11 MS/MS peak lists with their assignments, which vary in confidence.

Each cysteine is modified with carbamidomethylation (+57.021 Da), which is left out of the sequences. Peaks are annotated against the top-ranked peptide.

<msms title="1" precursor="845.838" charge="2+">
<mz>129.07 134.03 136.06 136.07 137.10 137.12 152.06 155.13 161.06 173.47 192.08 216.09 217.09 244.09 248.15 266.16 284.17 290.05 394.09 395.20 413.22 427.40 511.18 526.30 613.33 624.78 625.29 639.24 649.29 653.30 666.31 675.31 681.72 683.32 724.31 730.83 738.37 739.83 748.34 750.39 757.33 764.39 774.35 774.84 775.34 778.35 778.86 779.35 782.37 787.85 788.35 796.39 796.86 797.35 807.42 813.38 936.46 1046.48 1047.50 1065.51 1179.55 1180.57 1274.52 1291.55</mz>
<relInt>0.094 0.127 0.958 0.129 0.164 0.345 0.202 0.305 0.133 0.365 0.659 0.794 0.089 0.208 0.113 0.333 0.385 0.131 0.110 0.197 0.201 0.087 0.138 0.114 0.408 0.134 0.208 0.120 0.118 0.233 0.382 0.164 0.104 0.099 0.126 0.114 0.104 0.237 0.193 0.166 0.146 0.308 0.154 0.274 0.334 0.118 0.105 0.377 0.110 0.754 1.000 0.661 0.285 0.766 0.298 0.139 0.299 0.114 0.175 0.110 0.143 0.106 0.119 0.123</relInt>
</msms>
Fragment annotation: 155.13 [y1 +K(+8)] | 284.17 [y2 +E] | 413.22 [y3 +E] | 526.30 [y4 +L] | 613.33 [y5 +S] | 750.39 [y6 +H] | 807.42 [y7 +G] | 936.46 [y8 +E] | 1179.55 [y10 +DQ] | 724.31 [y12++ +TS(ph)] | 129.07 [b2 +AG] | 244.09 [b3 +D] | 137.12 [y1-H2O] | 266.16 [y2-H2O] | 395.20 [y3-H2O] | 1047.50 [y9-NH3] | 624.78 [y11-H3PO4++] | 675.31 [y12-H3PO4++] | 796.86 [precursor-H3PO4++] | 1180.57 [y10 M+1]
Candidate: AGDTS(ph)DQEGHSLEEK(+8)
Probability correct: 95%
Runners-up: -
Monoisotopic mass: 1689.6611 Da | Taxon: Homo sapiens | Measured neutral mass: 1689.661 Da | Order not fixed by the main ion series: A1-G2, T4-S5, D6-Q7

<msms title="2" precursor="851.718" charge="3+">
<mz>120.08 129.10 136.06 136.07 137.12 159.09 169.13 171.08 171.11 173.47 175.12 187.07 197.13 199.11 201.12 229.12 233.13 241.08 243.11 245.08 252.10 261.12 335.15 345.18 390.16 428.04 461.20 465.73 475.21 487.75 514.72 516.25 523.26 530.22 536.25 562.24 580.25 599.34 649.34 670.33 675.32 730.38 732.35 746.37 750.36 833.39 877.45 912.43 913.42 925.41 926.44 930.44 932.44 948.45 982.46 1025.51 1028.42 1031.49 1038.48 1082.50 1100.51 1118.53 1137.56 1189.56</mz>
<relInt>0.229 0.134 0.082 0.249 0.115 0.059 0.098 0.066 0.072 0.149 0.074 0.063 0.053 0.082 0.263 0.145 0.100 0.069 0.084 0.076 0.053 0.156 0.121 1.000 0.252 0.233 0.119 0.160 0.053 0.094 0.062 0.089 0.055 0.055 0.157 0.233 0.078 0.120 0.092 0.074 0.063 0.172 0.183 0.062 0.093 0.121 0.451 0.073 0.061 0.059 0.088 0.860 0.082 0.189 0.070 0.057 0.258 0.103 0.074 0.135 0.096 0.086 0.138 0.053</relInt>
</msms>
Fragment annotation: 175.12 [y1 +R] | 335.15 [y2 +C] | 1028.42 [y9] | 514.72 [y9++] | 229.12 [b2 +DI] | 599.34 [b5 +LKE] | 730.38 [b6 +M] | 877.45 [b7 +F] | 487.75 [b8++ +P] | 1137.56 [b9 +Y] | 475.21 [y4-H3PO4] | 562.24 [y5-H3PO4] | 675.32 [y6-H3PO4] | 732.35 [y7-H3PO4] | 833.39 [y8-H3PO4] | 930.44 [y9-H3PO4] | 465.73 [y9-H3PO4++] | 1031.49 [y10-H3PO4] | 516.25 [y10-H3PO4++] | 1118.53 [y11-H3PO4] | 1189.56 [y12-H3PO4] | 982.46 [b18-NH3++] | 201.12 [a2] | 171.11 [internal GI] | 199.11 [internal TP] | 233.13 [internal PY-CO] | 261.12 [internal PY] | 390.16 [internal PYE] | 461.20 [internal PYEA] | 536.25 [internal KEMF] | 120.08 [Imm-F] | 136.07 [Imm-Y]
Candidate: DILKEMFPYEASTPTGISAS(ph)CR
Probability correct: 85%
Runners-up: DILKEMFPYEASTPTGIS(ph)ASCR (15%)
Monoisotopic mass: 2552.1328 Da | Taxon: Homo sapiens | Measured neutral mass: 2552.132 Da | Order not fixed by the main ion series: D1-I2, L3-E5, E10-T13, P14-S20

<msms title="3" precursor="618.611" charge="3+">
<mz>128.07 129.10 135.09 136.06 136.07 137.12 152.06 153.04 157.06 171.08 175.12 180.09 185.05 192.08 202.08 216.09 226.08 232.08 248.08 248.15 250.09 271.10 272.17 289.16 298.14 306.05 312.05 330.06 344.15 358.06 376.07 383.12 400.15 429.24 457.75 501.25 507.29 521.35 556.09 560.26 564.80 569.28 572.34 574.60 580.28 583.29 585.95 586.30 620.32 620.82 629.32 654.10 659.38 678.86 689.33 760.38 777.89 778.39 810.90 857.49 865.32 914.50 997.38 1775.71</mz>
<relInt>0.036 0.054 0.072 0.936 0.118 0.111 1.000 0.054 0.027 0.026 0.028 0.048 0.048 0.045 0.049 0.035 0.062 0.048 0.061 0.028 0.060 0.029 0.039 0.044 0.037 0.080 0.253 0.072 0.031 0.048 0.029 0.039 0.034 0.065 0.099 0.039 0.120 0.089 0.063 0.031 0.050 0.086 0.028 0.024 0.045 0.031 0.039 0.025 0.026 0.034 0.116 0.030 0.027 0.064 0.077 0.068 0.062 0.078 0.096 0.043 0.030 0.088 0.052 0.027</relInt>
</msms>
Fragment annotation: 572.34 [y4] | 659.38 [y5 +S] | 857.49 [y7 +PT] | 429.24 [y7++] | 914.50 [y8 +G] | 457.75 [y8++] | 507.29 [y9++ +V] | 564.80 [y10++ +D] | 629.32 [y11++ +E] | 678.86 [y12++ +V] | 202.08 [b2 +SN] | 997.38 [b9] | 137.12 [y1-H2O] | 620.32 [y11-H2O++] | 620.82 [y11-NH3++] | 777.89 [y14-H3PO4++] | 185.05 [b2-NH3] | 271.10 [b3-H3PO4] | 400.15 [b4-H3PO4] | 585.95 [precursor-H3PO4+++] | 586.30 [precursor-H3PO4+++ M+1] | 778.39 [y14-H3PO4++ M+1]
Candidate: SNS(ph)EVEDVGPTSHNR(+10)K(+8)
Probability correct: 98%
Runners-up: -
Monoisotopic mass: 1852.8072 Da | Taxon: Homo sapiens | Measured neutral mass: 1852.811 Da | Order not fixed by the main ion series: S1-N2, S3-E4, P10-T11, H13-K16

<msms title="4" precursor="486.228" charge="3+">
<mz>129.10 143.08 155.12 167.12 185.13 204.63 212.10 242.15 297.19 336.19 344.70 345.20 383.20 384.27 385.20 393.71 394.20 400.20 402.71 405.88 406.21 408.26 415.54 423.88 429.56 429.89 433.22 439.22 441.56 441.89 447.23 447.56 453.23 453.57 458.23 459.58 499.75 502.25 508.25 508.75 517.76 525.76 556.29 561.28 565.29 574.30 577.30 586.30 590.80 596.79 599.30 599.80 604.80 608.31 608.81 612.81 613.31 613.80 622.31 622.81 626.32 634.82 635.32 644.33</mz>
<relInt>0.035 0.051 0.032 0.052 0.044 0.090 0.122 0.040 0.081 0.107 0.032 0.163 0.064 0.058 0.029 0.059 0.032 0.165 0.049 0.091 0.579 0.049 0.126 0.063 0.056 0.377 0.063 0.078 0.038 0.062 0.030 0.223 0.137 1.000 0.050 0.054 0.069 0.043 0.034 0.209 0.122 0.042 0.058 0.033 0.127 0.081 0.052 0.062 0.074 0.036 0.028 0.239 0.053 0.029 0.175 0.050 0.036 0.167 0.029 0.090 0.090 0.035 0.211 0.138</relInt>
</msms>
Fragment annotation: 185.13 [y1 +R(+10)] | 242.15 [y2 +G] | 408.26 [y3 +R(+10)] | 204.63 [y3++] | 345.20 [y5++ +R(+10)D] | 402.71 [y6++ +D] | 517.76 [y8++ +TE] | 574.30 [y9++ +L] | 383.20 [y9+++] | 143.08 [b2 +AA] | 167.12 [y1-H2O] | 336.19 [y5-H2O++] | 393.71 [y6-H2O++] | 394.20 [y6-NH3++] | 458.23 [y7-H2O++] | 508.75 [y8-H2O++] | 565.29 [y9-H2O++] | 608.81 [y10-H3PO4++] | 644.33 [y11-H3PO4++] | 212.10 [b3-H3PO4] | 453.57 [precursor-H3PO4+++]
Candidate: AAS(ph)LTEDR(+10)DR(+10)GR(+10)
Probability correct: 90%
Runners-up: AASLT(ph)EDR(+10)DR(+10)GR(+10) (5%)
Monoisotopic mass: 1455.6610 Da | Taxon: Homo sapiens | Measured neutral mass: 1455.662 Da | Order not fixed by the main ion series: T5-E6, R8-D9

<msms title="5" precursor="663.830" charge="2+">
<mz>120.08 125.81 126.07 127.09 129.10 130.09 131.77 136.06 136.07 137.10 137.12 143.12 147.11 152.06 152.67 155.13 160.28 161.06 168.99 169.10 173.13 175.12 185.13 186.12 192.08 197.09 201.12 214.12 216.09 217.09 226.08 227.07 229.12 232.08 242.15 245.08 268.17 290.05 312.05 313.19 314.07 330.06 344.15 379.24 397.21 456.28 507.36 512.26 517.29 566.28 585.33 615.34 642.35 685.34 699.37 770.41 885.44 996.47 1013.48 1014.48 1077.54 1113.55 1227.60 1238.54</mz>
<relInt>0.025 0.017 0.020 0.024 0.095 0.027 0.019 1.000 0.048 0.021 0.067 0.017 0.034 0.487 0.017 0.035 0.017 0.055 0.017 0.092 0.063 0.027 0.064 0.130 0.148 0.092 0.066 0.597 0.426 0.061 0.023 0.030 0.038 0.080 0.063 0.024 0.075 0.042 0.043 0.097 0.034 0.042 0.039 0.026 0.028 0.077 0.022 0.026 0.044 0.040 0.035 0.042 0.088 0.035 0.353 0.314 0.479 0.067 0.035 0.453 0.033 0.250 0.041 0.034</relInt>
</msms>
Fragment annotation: 185.13 [y1 +R(+10)] | 242.15 [y2 +G] | 456.28 [y4 +TL] | 585.33 [y5 +E] | 642.35 [y6 +G] | 699.37 [y7 +G] | 770.41 [y8 +A] | 885.44 [y9 +D] | 1014.48 [y10 +E] | 1113.55 [y11 +V] | 1227.60 [y12 +N] | 214.12 [b2 +VN] | 313.19 [b3 +V] | 996.47 [y10-H2O] | 197.09 [b2-NH3] | 186.12 [a2] | 201.12 [internal VE-CO] | 227.07 [internal ED-H2O] | 229.12 [internal VE] | 245.08 [internal ED] | 344.15 [internal VED]
Candidate: VNVEDAGGETLGR(+10)
Probability correct: 99%
Runners-up: -
Monoisotopic mass: 1325.6451 Da | Measured neutral mass: 1325.645 Da | Order not fixed by the main ion series: T10-L11

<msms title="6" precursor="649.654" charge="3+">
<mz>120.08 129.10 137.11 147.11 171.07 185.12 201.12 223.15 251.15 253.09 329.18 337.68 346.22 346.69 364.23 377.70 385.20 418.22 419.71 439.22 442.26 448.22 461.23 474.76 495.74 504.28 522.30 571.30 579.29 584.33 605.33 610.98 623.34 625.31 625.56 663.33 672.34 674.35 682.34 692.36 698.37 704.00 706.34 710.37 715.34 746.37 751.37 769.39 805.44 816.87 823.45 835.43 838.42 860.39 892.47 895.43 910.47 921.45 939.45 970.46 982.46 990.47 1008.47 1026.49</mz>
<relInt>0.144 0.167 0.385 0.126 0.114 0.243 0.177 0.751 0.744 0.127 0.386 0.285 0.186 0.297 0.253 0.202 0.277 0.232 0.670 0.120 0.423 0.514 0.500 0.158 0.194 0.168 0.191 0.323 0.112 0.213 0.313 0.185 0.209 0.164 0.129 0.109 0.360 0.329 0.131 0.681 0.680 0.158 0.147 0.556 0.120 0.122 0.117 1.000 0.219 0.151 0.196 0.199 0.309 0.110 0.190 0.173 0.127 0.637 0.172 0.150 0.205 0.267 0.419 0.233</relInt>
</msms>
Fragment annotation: 185.12 [y1 +R(+10)] | 329.18 [y3 +GS] | 442.26 [y4 +L] | 571.30 [y5 +E] | 672.34 [y6 +T] | 769.39 [y7 +P] | 385.20 [y7++] | 251.15 [b2 +HI] | 364.23 [b3 +I] | 522.30 [b5 +SA] | 623.34 [b6 +T] | 710.37 [b7 +S] | 823.45 [b8 +L] | 910.47 [b9 +S] | 751.37 [y7-H2O] | 419.71 [y8-H3PO4++] | 939.45 [y9-H3PO4] | 1026.49 [y10-H3PO4] | 346.22 [b3-H2O] | 504.28 [b5-H2O] | 605.33 [b6-H2O] | 692.36 [b7-H2O] | 346.69 [b7-H2O++] | 805.44 [b8-H2O] | 892.47 [b9-H2O] | 223.15 [a2] | 201.12 [internal IS]
Candidate: HIISATSLSTS(ph)PTELGSR(+10)
Probability correct: 95%
Runners-up: -
Monoisotopic mass: 1945.9386 Da | Taxon: Homo sapiens | Measured neutral mass: 1945.940 Da | Order not fixed by the main ion series: H1-I2, S4-A5, T10-S11, G16-S17

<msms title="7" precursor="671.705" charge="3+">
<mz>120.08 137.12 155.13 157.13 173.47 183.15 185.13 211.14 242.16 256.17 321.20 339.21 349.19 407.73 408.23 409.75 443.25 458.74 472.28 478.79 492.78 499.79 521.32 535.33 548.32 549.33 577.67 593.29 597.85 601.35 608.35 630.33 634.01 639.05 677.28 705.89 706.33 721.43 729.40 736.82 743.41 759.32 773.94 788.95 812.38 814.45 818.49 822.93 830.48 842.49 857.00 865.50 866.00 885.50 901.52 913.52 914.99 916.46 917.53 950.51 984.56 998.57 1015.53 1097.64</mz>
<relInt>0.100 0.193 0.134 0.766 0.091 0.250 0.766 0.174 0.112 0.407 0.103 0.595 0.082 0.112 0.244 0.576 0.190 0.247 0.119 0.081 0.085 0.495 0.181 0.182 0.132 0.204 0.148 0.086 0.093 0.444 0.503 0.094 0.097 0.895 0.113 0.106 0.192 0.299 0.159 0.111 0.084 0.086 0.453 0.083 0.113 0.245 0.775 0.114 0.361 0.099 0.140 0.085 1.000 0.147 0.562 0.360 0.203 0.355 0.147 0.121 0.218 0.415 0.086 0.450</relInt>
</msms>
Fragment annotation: 155.13 [y1 +K(+8)] | 242.16 [y2 +S] | 339.21 [y3 +P] | 706.33 [y6 +SLS(ph)] | 916.46 [y8 +PL] | 458.74 [y8++] | 1015.53 [y9 +V] | 822.93 [y14++] | 914.99 [y16++ +AL] | 950.51 [y17++ +A] | 634.01 [y17+++] | 185.13 [b2 +LA] | 256.17 [b3 +A] | 998.57 [b9] | 499.79 [b9++] | 1097.64 [b10 +V] | 549.33 [b10++] | 597.85 [b11++ +P] | 137.12 [y1-H2O] | 321.20 [y3-H2O] | 408.23 [y4-H3PO4] | 521.32 [y5-H3PO4] | 608.35 [y6-H3PO4] | 721.43 [y7-H3PO4] | 818.49 [y8-H3PO4] | 409.75 [y8-H3PO4++] | 705.89 [y13-H3PO4++] | 773.94 [y14-H3PO4++] | 830.48 [y15-H3PO4++] | 866.00 [y16-H3PO4++] | 901.52 [y17-H3PO4++] | 157.13 [a2] | 639.05 [precursor-H3PO4+++] | 183.15 [internal PL-CO] | 211.14 [internal PL]
Candidate: LAALK(+8)R(+10)PDDVPLSLS(ph)PSK(+8)
Probability correct: 98%
Runners-up: -
Monoisotopic mass: 2012.0918 Da | Taxon: Homo sapiens | Measured neutral mass: 2012.093 Da | Order not fixed by the main ion series: K5-D9, S13-S15

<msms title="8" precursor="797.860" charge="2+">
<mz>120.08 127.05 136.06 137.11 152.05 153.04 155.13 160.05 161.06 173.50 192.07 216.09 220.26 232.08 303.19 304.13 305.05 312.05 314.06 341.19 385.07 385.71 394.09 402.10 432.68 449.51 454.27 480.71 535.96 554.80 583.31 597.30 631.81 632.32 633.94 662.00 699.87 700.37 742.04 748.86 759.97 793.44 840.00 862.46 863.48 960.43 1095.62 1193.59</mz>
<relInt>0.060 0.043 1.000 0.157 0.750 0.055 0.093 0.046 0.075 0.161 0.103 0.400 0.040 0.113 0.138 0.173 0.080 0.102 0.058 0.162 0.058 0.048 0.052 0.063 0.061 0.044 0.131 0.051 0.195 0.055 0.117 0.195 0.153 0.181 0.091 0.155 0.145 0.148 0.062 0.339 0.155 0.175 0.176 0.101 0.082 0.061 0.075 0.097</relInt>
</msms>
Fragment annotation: 155.13 [y1 +K(+8)] | 341.19 [y3 +GE] | 454.27 [y4 +L] | 583.31 [y5 +E] | 793.44 [y7 +PL] | 960.43 [y8 +S(ph)] | 1193.59 [y10 +PK(+8)] | 597.30 [y10++] | 402.10 [b3 +SFS(ph)] | 137.11 [y1-H2O] | 862.46 [y8-H3PO4] | 1095.62 [y10-H3PO4] | 631.81 [y11-H3PO4++] | 304.13 [b3-H3PO4] | 748.86 [precursor-H3PO4++] | 120.08 [Imm-F] | 632.32 [y11-H3PO4++ M+1] | 863.48 [y8-H3PO4 M+1]
Candidate: SFS(ph)PK(+8)S(ph)PLELGEK(+8)
Probability correct: 95%
Runners-up: S(ph)FSPK(+8)S(ph)PLELGEK(+8) (5%)
Monoisotopic mass: 1593.7064 Da | Taxon: Homo sapiens | Measured neutral mass: 1593.705 Da | Order not fixed by the main ion series: S1-S3, P4-K5, P7-L8, G11-E12

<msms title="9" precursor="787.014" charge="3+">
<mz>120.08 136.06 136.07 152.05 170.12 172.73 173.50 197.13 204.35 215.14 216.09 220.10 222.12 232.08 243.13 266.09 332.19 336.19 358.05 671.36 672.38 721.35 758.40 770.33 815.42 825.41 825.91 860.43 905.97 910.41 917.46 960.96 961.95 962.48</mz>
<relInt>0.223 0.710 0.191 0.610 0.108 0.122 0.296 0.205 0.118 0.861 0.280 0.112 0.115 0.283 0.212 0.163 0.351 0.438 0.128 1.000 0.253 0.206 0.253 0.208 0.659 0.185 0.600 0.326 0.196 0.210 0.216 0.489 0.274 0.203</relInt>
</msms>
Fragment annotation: none
Candidate: no peptide assigned
Measured neutral mass: 2358.020 Da

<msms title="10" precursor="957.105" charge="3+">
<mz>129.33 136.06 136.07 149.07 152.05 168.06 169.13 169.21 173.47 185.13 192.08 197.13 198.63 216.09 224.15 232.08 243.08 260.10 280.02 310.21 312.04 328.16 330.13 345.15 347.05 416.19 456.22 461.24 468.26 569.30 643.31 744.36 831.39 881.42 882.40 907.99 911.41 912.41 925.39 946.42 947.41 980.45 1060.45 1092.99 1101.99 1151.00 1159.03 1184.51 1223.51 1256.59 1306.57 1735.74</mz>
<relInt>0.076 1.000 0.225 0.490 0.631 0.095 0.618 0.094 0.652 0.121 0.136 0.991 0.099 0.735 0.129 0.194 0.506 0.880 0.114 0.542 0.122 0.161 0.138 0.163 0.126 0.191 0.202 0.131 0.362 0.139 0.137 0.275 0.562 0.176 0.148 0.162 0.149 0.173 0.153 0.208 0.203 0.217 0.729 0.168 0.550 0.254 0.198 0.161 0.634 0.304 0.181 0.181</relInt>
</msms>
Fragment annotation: 185.13 [y1 +R(+10)] | 345.15 [y2 +C] | 416.19 [y3 +A] | 643.31 [y5 +NL] | 744.36 [y6 +T] | 831.39 [y7 +S] | 946.42 [y8 +D] | 1060.45 [y9 +N] | 1223.51 [y10 +Y] | 1151.00 [y19++] | 260.10 [b2 +MQ] | 456.22 [b4 +PV] | 569.30 [b5 +L] | 1735.74 [y15-H3PO4] | 1101.99 [y19-H3PO4++] | 1256.59 [y22-H3PO4++] | 243.08 [b2-NH3] | 310.21 [internal PVL] | 468.26 [internal PFSK(+8)] | 136.07 [Imm-Y] | 947.41 [y8 M+1]
Candidate: MQPVLPFSK(+8)S(ph)QTDVYNDSTNLACR(+10)
Probability correct: 40%
Runners-up: MQPVLPFS(ph)K(+8)SQTDVYNDSTNLACR(+10) (35%); MQPVLPFSK(+8)SQT(ph)DVYNDSTNLACR(+10) (20%)
Taxon: Homo sapiens | Measured neutral mass: 2868.293 Da

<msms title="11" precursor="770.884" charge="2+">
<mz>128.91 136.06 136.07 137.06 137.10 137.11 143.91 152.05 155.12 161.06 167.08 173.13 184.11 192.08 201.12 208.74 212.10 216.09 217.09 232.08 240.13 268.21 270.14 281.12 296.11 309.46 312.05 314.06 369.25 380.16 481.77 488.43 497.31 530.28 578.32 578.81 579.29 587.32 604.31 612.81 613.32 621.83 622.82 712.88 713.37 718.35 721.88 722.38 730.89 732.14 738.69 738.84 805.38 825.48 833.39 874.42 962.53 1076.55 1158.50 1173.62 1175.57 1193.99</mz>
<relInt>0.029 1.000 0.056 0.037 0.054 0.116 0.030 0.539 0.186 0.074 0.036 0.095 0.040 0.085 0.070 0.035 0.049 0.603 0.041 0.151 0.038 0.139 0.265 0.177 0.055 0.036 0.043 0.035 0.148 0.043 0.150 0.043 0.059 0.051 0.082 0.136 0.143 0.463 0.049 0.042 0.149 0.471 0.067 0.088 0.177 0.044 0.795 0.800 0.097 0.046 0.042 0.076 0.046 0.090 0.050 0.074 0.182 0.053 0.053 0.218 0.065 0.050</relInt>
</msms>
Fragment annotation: 155.12 [y1 +K(+8)] | 268.21 [y2 +L] | 369.25 [y3 +T] | 497.31 [y4 +Q] | 825.48 [y7 +NTL] | 962.53 [y8 +H] | 481.77 [y8++] | 1173.62 [y10 +PN] | 587.32 [y10++] | 201.12 [b2 +SL] | 137.11 [y1-H2O] | 530.28 [y9-NH3++] | 578.32 [y10-H2O++] | 578.81 [y10-NH3++] | 621.83 [y11-H3PO4++] | 718.35 [y12-H2O++] | 270.14 [b3-H3PO4] | 1175.57 [b11-H3PO4] | 173.13 [a2] | 721.88 [precursor-H3PO4++] | 184.11 [internal PN-CO] | 212.10 [internal PN] | 722.38 [precursor-H3PO4++ M+1]
Candidate: SLS(ph)PNHNTLQTLK(+8)
Probability correct: 98%
Runners-up: -
Monoisotopic mass: 1539.7538 Da | Taxon: Homo sapiens | Measured neutral mass: 1539.753 Da | Order not fixed by the main ion series: S1-L2, P4-N5, N7-L9

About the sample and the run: Species of origin: Homo sapiens. Acquisition was done on Orbitrap Fusion.